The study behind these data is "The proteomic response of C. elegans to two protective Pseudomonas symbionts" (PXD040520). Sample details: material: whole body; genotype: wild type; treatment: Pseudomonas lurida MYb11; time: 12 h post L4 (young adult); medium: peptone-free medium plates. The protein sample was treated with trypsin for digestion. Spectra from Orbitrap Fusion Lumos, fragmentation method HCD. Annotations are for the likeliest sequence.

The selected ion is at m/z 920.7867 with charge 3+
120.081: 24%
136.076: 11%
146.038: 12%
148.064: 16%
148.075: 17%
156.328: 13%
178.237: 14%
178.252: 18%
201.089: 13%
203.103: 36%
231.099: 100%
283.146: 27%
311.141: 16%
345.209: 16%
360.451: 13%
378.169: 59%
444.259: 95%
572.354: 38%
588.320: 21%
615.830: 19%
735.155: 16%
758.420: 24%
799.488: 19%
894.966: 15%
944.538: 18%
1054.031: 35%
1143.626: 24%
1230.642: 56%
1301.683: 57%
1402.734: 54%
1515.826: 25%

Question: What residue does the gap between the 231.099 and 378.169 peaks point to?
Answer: The spacing comes out at 147.070. That corresponds to phenylalanine (F), residue mass 147.068.

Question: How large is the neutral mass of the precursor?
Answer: Multiplying (m/z − 1.00728) by 3 gives a neutral mass of 2759.338 Da.

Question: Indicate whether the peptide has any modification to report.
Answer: No reportable modification.

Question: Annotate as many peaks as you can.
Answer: {"imm. F": 120.08, "imm. Y": 136.08, "a(2)": 203.10, "b(2)": 231.10, "int(FY-CO)": 283.15, "int(FY)": 311.14, "b(3)": 378.17, "y(4)": 444.26, "y(5)": 572.35, "y(11)++": 615.83, "y(14)++": 758.42, "y(7)": 799.49, "y(17)++": 894.97, "y(20)++": 1054.03, "y(10)": 1143.63, "y(11)": 1230.64, "y(12)": 1301.68, "y(13)": 1402.73, "y(14)": 1515.83}

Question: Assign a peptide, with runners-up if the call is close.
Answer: TEFYLGNFDSALTASTNEQVKPATR
Match confidence: 99%

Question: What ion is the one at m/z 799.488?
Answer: The peak at m/z 799.488 belongs to y(7), i.e. the last 7 residues (QVKPATR), charge 1+.

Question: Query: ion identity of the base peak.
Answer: The peak at m/z 231.099 belongs to b(2), i.e. the first 2 residues (TE), charge 1+.

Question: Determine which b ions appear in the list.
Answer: b2 and b3.

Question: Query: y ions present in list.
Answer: y4, y5, y7, y10, y11, y12, y13, y14, y17 and y20.